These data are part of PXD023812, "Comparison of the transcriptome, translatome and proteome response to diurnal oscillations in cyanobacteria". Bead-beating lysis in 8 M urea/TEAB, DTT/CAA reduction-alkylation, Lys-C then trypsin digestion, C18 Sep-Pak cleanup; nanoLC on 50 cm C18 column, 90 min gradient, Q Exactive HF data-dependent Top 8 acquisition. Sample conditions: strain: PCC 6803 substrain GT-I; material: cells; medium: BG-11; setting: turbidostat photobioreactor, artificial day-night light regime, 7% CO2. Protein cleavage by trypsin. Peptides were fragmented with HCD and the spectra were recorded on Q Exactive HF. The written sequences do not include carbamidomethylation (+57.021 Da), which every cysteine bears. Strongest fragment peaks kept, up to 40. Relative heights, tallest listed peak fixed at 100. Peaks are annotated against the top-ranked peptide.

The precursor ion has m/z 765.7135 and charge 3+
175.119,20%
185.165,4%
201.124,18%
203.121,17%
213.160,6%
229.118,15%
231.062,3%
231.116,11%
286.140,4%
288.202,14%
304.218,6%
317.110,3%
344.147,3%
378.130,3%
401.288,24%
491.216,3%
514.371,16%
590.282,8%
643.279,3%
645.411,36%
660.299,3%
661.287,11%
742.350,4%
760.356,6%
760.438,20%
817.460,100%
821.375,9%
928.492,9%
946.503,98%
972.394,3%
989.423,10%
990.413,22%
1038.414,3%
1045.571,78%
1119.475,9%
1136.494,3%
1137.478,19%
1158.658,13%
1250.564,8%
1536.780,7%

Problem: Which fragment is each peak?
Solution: y1 (175.119), y2 (288.202), y3 (401.288), y4 (514.371), y5 (645.411), y6 (760.438), y7 (817.460), y8 (946.503), y9 (1045.571), y10 (1158.658), b2 (231.116), b6 (661.287), b7 (760.356), b9 (990.413), b10 (1137.478), b11 (1250.564), y8-H2O (928.492), b6-H2O (643.279), b7-H2O (742.350), b9-H2O (972.394), b10-H2O (1119.475), a2 (203.121), int LV-CO (185.165), int DL-CO (201.124), int LV (213.160), int DL (229.118), int N[Deamidated]D (231.062), int VEG (286.140), int N[Deamidated]DL (344.147), int DDF (378.130), int DDFI (491.216)

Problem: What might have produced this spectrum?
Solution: VMSN[Deamidated]DLVDDFIVEGDMLILR [probable]

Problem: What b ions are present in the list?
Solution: b2, b6, b7, b9, b10 and b11.